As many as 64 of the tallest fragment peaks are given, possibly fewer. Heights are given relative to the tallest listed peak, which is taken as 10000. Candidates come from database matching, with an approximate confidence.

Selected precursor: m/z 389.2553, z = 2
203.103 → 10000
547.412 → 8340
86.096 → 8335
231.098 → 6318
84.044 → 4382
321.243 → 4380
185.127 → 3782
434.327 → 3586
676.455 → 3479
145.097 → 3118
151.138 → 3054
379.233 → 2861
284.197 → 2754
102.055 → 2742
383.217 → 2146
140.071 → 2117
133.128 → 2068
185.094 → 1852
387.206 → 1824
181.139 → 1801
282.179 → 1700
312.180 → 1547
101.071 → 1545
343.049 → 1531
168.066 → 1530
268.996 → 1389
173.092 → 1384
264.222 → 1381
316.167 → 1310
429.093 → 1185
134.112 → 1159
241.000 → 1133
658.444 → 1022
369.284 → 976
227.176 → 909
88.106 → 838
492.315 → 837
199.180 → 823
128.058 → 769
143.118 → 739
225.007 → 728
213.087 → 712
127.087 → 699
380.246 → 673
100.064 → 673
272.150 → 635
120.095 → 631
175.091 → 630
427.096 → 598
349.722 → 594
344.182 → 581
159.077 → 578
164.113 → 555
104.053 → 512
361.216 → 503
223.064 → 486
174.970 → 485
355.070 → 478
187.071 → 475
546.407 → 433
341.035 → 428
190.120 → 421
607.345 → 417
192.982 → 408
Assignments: 151.138 y1 +K[Label:2H(4)], 264.222 y2 +L, 321.243 y3 +G, 434.327 y4 +L, 547.412 y5 +L, 676.455 y6 +E, 231.098 b2 +TE, 344.182 b3 +L, 133.128 y1-H2O, 134.112 y1-NH3, 658.444 y6-H2O, 213.087 b2-H2O, 203.103 a2, 380.246 prec-H2O++, 199.180 internal-LL-CO, 227.176 internal-LL, 284.197 internal-LLG, 84.044 immonium E-H2O, 86.096 immonium L/I, 102.055 immonium E
Peptide call: TELLGLK[Label:2H(4)] [99%]
Modifications: a SILAC label on K7; Error: +1.9 ppm; Backbone bonds with an ion: 6 of 6; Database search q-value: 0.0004; Protein: Ubiquinol-cytochrome c reductase complex assembly factor 6 (UQCC6, Q69YU5); Position in protein: 50-56; Taxon: Homo sapiens

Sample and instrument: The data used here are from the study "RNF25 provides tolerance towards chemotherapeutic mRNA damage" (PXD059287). Organism: Homo sapiens. Protease for the digest: trypsin. The peptide ions were fragmented by HCD; the mass spectrometer was Q Exactive Plus.